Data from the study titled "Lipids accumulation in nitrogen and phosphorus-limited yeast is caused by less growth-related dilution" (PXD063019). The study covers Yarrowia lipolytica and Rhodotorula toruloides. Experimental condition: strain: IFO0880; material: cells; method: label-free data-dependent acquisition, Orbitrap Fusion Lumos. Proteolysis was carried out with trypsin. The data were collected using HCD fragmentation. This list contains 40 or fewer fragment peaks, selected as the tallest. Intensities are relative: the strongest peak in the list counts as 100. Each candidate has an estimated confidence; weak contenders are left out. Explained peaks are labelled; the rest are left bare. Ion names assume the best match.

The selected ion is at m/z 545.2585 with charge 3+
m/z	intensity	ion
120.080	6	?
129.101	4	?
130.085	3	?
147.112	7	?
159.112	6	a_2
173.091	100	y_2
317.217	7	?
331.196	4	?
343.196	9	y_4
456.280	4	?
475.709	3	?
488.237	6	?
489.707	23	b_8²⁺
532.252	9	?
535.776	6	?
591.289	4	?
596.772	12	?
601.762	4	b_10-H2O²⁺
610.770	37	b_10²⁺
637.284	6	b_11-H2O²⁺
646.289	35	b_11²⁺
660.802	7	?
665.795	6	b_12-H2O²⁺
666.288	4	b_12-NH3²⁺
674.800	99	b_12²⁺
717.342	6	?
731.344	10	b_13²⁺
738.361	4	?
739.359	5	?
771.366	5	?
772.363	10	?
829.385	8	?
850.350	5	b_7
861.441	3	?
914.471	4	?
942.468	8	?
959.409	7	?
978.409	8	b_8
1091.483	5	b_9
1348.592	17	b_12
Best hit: SVEMHHEQLEAGLPG
Match confidence: almost certain, 99%
Next best: -
Chemical formula: C69H108N20O24S
Explained intensity: 72%
Bond coverage: 7 of 14
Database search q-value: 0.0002
Observed mass: 1632.754 Da
Specificity: one end was not made by the enzyme
Order not shown by the fragments: S1-E7, P14-G15